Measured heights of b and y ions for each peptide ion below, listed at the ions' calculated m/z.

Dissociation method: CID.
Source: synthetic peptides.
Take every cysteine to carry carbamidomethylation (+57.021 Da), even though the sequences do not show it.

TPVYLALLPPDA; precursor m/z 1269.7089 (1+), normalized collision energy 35
399.187; 2 y4+
574.324; 3 b5+
645.361; 4 b6+
758.445; 25 b7+
809.477; 1 y8+
871.529; 100 b8+
968.582; 3 b9+
1180.661; 1 b11+

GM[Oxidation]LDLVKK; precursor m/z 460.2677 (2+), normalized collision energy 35
147.113; 12 y1+
205.064; 40 b2+
275.208; 20 y2+
318.148; 8 b3+
358.239; 12 y6++
374.276; 12 y3+
387.215; 4 b7++
431.757; 20 y7++
433.175; 24 b4+
487.360; 44 y4+
546.259; 12 b5+
602.387; 52 y5+
645.328; 32 b6+
715.471; 100 y6+

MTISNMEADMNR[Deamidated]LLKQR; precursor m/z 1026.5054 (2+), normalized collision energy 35
303.178; 9 y2+
431.272; 34 y3+
433.212; 9 b4+
530.308; 4 y8++
544.357; 31 y4+
547.254; 6 b5+
587.822; 1 y9++
657.441; 100 y5+
678.295; 7 b6+
698.289; 1 b12++
754.831; 2 b13++
807.338; 7 b7+
810.403; 14 y13++
814.526; 11 y6+
853.919; 17 y14++
875.420; 5 b15++
878.375; 9 b8+
910.461; 16 y15++
928.569; 27 y7+
939.450; 6 b16++
960.985; 2 y16++
993.402; 51 b9+
1059.609; 84 y8+
1124.442; 3 b10+
1174.636; 21 y9+
1238.485; 7 b11+
1245.673; 33 y10+
1374.716; 30 y11+
1395.570; 2 b12+
1505.756; 5 y12+
1508.654; 6 b13+
1621.738; 4 b14+
1706.831; 6 y14+
1819.915; 3 y15+
1877.892; 3 b16+

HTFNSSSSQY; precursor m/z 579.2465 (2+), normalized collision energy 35
182.081; 25 y1+
239.114; 1 b2+
310.140; 17 y2+
337.648; 2 b6++
381.164; 7 b7++
386.182; 4 b3+
397.172; 15 y3+
424.680; 2 b8++
484.204; 19 y4+
488.710; 53 b9++
500.225; 15 b4+
571.236; 60 y5+
587.257; 10 b5+
658.268; 9 y6+
674.289; 31 b6+
761.321; 51 b7+
772.311; 3 y7+
848.353; 33 b8+
976.412; 100 b9+

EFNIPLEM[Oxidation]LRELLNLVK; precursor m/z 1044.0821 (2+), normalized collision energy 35
391.161; 33 b3+
473.308; 100 y4+
504.245; 17 b4+
586.392; 17 y5+
699.476; 17 y6+
751.390; 17 b12++
792.463; 83 y13++
828.519; 33 y7+
864.953; 50 b14++
921.495; 67 b15++
971.029; 17 b16++
979.561; 50 y16++
984.620; 17 y8+
1244.740; 17 y10+
1373.782; 17 y11+
1501.772; 33 b12+
1583.919; 100 y13+
1614.856; 67 b13+
1728.899; 17 b14+

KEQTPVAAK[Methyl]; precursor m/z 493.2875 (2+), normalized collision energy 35
161.128; 5 y1+
232.166; 5 y2+
258.145; 6 b2+
300.689; 1 y6++
303.203; 6 y3+
342.190; 2 b6++
364.719; 1 y7++
377.708; 2 b7++
386.203; 3 b3+
402.271; 3 y4+
413.227; 4 b8++
487.251; 30 b4+
499.324; 27 y5+
584.304; 3 b5+
600.372; 27 y6+
683.372; 3 b6+
728.430; 61 y7+
754.409; 4 b7+
825.446; 9 b8+
857.473; 100 y8+

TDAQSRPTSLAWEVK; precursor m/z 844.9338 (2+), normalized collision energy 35
246.181; 2 y2+
375.224; 2 y3+
561.303; 6 y4+
564.786; 4 b11++
632.340; 4 y5+
637.349; 1 y11++
657.826; 5 b12++
659.311; 11 b6+
701.378; 2 y12++
722.347; 15 b13++
736.896; 100 y13++
745.424; 2 y6+
771.881; 5 b14++
832.456; 2 y7+
857.411; 2 b8+
944.443; 1 b9+
1030.557; 7 y9+
1057.527; 7 b10+
1128.564; 17 b11+
1314.644; 9 b12+
1443.686; 22 b13+
1542.755; 9 b14+

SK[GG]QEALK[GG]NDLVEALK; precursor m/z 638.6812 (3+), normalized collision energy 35
229.622; 2 b3++
260.197; 5 y2+
329.661; 3 b5++
330.177; 19 b2+
331.234; 14 y3+
386.203; 2 b6++
451.253; 3 y8++
458.236; 13 b3+
460.277; 29 y4+
507.272; 51 b7++
559.345; 52 y5+
564.294; 27 b8++
572.322; 99 y9++
587.278; 14 b4+
621.807; 40 b9++
628.864; 23 y10++
658.315; 22 b5+
664.383; 16 y11++
672.429; 41 y6+
678.349; 16 b10++
727.884; 12 b11++
728.904; 11 y12++
771.400; 53 b6+
787.456; 37 y7+
792.933; 28 y13++
827.923; 14 b13++
884.465; 33 b14++
901.499; 100 y8+
914.002; 2 y14++
1013.537; 4 b7+
1127.580; 2 b8+
1143.637; 6 y9+

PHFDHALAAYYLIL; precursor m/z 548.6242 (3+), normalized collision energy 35
245.186; 3 y2+
521.333; 2 y4+
643.801; 9 b11++
700.343; 100 b12++
756.885; 87 b13++

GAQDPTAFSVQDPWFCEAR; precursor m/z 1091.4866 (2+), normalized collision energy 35
372.151; 2 b4+
375.199; 1 y3+
469.204; 3 b5+
535.229; 16 y4+
570.252; 5 b6+
604.761; 2 y9++
641.289; 19 b7+
654.296; 3 y10++
682.298; 14 y5+
697.812; 3 y11++
771.346; 3 y12++
788.357; 29 b8+
806.864; 1 y13++
857.388; 8 y14++
868.377; 3 y6+
875.389; 13 b9+
905.914; 29 y15++
963.428; 14 y16++
965.430; 100 y7+
974.458; 19 b10+
1027.457; 23 y17++
1062.976; 11 y18++
1080.457; 33 y8+
1102.516; 4 b11+
1208.515; 37 y9+
1217.543; 39 b12+
1307.584; 19 y10+
1314.596; 2 b13+
1394.616; 47 y11+
1500.675; 6 b14+
1541.684; 24 y12+
1612.721; 8 y13+
1647.744; 5 b15+
1807.774; 2 b16+
1810.822; 7 y15+
1936.817; 2 b17+

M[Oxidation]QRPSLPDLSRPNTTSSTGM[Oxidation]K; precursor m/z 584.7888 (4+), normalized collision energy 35
308.647; 2 b5++
351.170; 4 y3+
365.189; 6 b6++
413.716; 2 b7++
471.713; 2 y9++
527.771; 2 b9++
536.595; 100 y15+++
539.249; 2 y5+
574.289; 1 y16+++
598.290; 2 y11++
616.287; 3 b5+
626.281; 3 y6+
641.806; 7 y12++
687.685; 4 y19+++
698.348; 7 y13++
729.371; 31 b6+
730.371; 13 y20+++
755.862; 8 y14++
804.388; 32 y15++
805.409; 10 b14++

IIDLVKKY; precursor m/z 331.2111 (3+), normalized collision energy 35
227.175; 3 b2+
325.715; 7 y5++
342.202; 2 b3+
383.229; 28 y6++
438.271; 1 y3+
439.771; 100 y7++